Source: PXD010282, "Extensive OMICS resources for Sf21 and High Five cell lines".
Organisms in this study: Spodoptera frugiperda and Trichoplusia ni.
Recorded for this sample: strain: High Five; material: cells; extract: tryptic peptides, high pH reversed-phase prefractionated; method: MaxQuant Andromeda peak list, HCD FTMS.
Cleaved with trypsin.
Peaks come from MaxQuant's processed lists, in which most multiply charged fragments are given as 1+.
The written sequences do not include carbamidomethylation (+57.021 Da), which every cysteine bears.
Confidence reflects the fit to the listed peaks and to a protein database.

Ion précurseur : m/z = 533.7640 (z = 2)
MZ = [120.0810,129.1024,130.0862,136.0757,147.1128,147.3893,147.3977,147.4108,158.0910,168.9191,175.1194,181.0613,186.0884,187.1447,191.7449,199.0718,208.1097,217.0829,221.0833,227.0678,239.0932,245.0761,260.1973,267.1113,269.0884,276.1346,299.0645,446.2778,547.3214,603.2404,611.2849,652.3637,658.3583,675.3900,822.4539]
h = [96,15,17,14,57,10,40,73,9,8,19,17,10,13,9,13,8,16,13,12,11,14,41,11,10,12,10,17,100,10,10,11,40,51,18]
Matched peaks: 547.3214 = y(4) | 120.0810 = F immonium | 147.1128 = y(1) | 675.3900 = y(5) | 260.1973 = y(2) | 658.3583 = y(5)-17 | 822.4539 = y(6) | 130.0862 = y(1)-17 | 446.2778 = y(3) | 217.0829 = a(2) | 129.1024 = y(1)-18 | 245.0761 = b(2) | 227.0678 = b(2)-18 | 276.1346 = internal FQ | 603.2404 = b(5)-18
Sequence: EDFQTWLK
Confidence in the match: 99%
Mods: none
Molecular formula: C50H71N11O15
Monoisotopic mass: 1065.5131 Da
Explained intensity: 62%
Bonds covered: 6 of 7
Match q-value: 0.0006
Observed mass: 1065.513 Da
Residues the ladder does not order: E1-D2